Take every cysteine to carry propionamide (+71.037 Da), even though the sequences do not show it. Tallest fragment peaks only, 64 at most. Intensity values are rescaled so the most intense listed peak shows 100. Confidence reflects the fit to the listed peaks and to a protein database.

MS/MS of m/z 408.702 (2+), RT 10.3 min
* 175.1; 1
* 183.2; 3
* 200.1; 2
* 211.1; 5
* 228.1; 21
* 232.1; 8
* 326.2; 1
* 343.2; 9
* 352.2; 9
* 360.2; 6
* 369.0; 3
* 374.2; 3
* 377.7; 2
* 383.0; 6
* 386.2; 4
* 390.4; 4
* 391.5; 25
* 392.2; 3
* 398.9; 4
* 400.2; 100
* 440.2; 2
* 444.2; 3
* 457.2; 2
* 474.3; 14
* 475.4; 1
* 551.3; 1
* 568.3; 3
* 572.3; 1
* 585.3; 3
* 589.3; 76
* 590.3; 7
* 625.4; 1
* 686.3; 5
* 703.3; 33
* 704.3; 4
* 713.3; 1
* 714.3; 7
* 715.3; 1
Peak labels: 232.1 y(2); 360.2 y(3); 474.3 y(4); 589.3 y(5); 703.3 y(6); 352.2 y(6)++; 228.1 b(2); 343.2 b(3); 585.3 b(5); 686.3 y(6)-NH3; 211.1 b(2)-NH3; 326.2 b(3)-NH3; 440.2 b(4)-NH3; 568.3 b(5)-NH3; 200.1 a(2); 400.2 prec-H2O++; 475.4 y(4) isotope; 590.3 y(5) isotope; 704.3 y(6) isotope
Top hit: INDNQGR (0.99)
Formula: C31H53N13O13; Calculated mass: 815.3886 Da; Cleavages seen: 5 of 6; From protein: Oligopeptidase F (CD630_32690, Q180B4); Position in protein: 85-91; Taxon: Clostridioides difficile; Measured neutral mass: 815.389 Da; Order not fixed by the main ion series: G6-R7

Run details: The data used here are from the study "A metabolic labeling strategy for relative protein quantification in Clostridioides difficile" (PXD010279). The sample originates from Clostridioides difficile 630. Conditions of this sample: strain: 630Δerm; material: cells; extract: cytosolic protein fraction; medium: brain heart infusion (BHI) complex medium; time: late exponential phase; internal standard: 15N-labelled cells grown on 15N-CDCM. Cleavage enzyme: trypsin. Fragmentation by CID; spectra measured on LTQ Orbitrap Velos. Expect fragment mass errors of up to 0.5 m/z.